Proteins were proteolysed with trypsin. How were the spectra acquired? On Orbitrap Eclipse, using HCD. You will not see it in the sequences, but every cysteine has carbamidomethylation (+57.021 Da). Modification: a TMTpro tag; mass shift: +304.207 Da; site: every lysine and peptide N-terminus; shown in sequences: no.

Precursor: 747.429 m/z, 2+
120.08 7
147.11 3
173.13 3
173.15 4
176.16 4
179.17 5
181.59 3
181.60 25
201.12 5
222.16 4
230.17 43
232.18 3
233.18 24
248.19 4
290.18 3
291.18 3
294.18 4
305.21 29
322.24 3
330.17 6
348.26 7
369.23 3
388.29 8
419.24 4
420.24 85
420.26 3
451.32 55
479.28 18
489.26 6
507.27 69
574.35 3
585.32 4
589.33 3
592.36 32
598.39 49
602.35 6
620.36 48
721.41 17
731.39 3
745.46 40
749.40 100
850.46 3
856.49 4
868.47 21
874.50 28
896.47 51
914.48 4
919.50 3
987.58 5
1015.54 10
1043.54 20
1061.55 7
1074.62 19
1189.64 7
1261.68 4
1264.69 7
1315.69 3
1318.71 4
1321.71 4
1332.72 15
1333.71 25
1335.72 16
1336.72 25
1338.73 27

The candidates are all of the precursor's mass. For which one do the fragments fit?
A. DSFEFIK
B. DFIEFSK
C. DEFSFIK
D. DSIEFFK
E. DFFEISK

Candidate D, DSIEFFK. The b and y ions that match come to 6 for A, 4 for B, 4 for C, 12 for D and 4 for E.

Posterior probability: 0.99
Peak identities:
451.32: y1
598.39: y2
745.46: y3
874.50: y4
987.58: y5
1074.62: y6
420.24: b1
507.27: b2
620.36: b3
749.40: b4
896.47: b5
1043.54: b6
856.49: y4-H2O
489.26: b2-H2O
602.35: b3-H2O
731.39: b4-H2O
479.28: a2
592.36: a3
721.41: a4
868.47: a5
1015.54: a6
173.13: internal-SI-CO
201.12: internal-SI
330.17: internal-SIE
120.08: immonium F
305.21: cleaved tag